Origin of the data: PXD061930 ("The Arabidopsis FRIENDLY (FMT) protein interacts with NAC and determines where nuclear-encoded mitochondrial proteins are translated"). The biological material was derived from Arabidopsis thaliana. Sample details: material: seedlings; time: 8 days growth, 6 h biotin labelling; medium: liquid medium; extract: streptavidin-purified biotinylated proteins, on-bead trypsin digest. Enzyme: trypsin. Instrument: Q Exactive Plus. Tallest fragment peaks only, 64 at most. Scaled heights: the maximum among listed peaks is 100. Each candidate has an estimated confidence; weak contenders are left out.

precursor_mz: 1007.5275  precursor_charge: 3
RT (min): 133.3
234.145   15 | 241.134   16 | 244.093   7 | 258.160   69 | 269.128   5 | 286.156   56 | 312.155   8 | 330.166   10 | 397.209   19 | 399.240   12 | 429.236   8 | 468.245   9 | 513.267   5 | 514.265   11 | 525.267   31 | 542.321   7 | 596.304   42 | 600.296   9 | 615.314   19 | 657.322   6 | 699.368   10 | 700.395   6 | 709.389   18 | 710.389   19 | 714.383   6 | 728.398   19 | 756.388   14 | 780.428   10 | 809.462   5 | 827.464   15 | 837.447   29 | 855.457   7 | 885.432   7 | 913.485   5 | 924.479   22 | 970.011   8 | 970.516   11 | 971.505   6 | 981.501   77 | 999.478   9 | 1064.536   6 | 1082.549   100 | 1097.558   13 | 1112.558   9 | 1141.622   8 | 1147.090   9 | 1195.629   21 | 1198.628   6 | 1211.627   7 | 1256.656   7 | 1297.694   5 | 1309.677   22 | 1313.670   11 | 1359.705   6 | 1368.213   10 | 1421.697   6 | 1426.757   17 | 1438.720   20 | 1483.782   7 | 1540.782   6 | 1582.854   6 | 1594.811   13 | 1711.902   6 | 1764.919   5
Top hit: WVIDTIVGKEDGIGVENLTGSGAIAGAYSK, firm
Theoretical neutral mass: 3019.5502 Da
Cleavages seen: 25 of 29
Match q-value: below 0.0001
Neutral mass: 3019.561 Da
Explained peaks: 234.15 is y2 | 244.09 is int. EN | 258.16 is a2 | 286.16 is b2 | 312.16 is int. IDT-H2O | 330.17 is int. IDT | 397.21 is y3 | 399.24 is b3 | 429.24 is int. VIDT | 468.25 is y4 | 514.27 is b4 | 525.27 is y5 | 596.30 is y6 | 615.31 is b5 | 709.39 is y7 | 710.39 is b6-H2O | 728.40 is b6 | 780.43 is y8 | 809.46 is b7-H2O | 827.46 is b7 | 837.45 is y9 | 924.48 is y10 | 970.01 is b18²⁺ | 970.52 is b18²⁺+i | 981.50 is y11 | 1064.54 is y12-H2O | 1082.55 is y12 | 1097.56 is y23²⁺ | 1112.56 is b22-NH3²⁺ | 1141.62 is b10 | 1147.09 is y24²⁺ | 1195.63 is y13 | 1256.66 is b11 | 1309.68 is y14 | 1313.67 is b12 | 1359.71 is y28-NH3²⁺ | 1368.21 is y28²⁺ | 1421.70 is y15-NH3 | 1426.76 is b13 | 1438.72 is y15 | 1483.78 is b14 | 1582.85 is b15 | 1594.81 is y17 | 1711.90 is b16 | 1764.92 is y19